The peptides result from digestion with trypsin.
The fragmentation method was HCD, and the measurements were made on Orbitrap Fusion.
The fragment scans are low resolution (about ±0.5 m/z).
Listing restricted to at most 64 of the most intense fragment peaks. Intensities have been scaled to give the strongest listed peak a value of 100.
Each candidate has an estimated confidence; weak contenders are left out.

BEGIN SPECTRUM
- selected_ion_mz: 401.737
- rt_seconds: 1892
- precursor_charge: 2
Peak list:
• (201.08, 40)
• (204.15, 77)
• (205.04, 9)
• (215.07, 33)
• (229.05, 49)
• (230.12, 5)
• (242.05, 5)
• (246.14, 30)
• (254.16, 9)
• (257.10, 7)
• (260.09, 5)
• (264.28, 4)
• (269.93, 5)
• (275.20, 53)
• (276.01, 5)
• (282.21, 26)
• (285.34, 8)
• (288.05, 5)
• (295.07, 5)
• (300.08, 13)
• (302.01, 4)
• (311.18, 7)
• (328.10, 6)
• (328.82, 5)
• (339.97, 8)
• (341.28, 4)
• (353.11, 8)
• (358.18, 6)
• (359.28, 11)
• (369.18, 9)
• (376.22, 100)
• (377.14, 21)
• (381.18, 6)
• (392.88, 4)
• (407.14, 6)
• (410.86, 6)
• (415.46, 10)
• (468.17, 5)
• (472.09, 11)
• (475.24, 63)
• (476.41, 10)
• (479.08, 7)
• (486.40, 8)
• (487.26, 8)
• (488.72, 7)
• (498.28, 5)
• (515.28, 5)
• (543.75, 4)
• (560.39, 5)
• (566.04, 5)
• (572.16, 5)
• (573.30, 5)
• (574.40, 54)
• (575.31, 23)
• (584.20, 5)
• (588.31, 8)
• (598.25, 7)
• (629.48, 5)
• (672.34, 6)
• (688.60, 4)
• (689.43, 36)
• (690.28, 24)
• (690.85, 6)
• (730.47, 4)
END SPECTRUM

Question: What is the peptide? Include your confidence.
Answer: LDVVTAGK
How sure: confident
Other candidates: -

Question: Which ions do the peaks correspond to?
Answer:
* 204.15 = y2
* 275.20 = y3
* 376.22 = y4
* 475.24 = y5
* 574.40 = y6
* 689.43 = y7
* 229.05 = b2
* 358.18 = y4-H2O
* 359.28 = y4-NH3
* 672.34 = y7-NH3
* 201.08 = a2
* 300.08 = a3
* 377.14 = y4 M+1
* 476.41 = y5 M+1
* 575.31 = y6 M+1

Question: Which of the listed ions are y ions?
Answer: y2, y3, y4, y5, y6 and y7.